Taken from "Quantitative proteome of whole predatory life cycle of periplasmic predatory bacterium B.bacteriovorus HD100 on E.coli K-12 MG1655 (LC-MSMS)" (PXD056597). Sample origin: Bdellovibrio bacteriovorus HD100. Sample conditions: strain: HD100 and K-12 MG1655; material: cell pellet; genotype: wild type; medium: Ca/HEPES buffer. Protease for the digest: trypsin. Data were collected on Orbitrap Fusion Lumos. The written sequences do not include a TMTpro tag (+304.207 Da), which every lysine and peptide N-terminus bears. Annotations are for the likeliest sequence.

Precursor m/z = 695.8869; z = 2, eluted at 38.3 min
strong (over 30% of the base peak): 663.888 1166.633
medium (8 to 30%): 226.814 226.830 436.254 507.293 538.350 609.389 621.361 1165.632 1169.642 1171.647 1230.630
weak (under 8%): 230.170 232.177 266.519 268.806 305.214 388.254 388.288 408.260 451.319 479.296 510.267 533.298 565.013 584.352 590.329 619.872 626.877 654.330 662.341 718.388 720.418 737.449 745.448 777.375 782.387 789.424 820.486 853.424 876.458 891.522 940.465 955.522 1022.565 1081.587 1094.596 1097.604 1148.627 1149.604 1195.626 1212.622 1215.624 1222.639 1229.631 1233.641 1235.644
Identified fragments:
451.319	y1
538.350	y2
609.389	y3
737.449	y4
955.522	y6
436.254	b1
507.293	b2
654.330	b3
782.387	b4
853.424	b5
940.465	b6
720.418	y4-17
820.486	y5-64
891.522	y6-64
590.329	b3-64
718.388	b4-64
789.424	b5-64
876.458	b6-64
408.260	a1
479.296	a2
663.888	prec-64(2+)
305.214	whole tag
Putative peptide: MAM(ox)QASK
Confidence in the match: 0.99
Mods: oxidation on M3
Monoisotopic mass: 1389.7605 Da
Precursor error: -0.9 ppm
Matched intensity: 50%
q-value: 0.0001
Source protein: RNA signal recognition particle (ybaA, Q6MH99)
Location: 23-29
Protein's organism: Bdellovibrio bacteriovorus
Measured neutral mass: 1389.759 Da
Residues the ladder does not order: none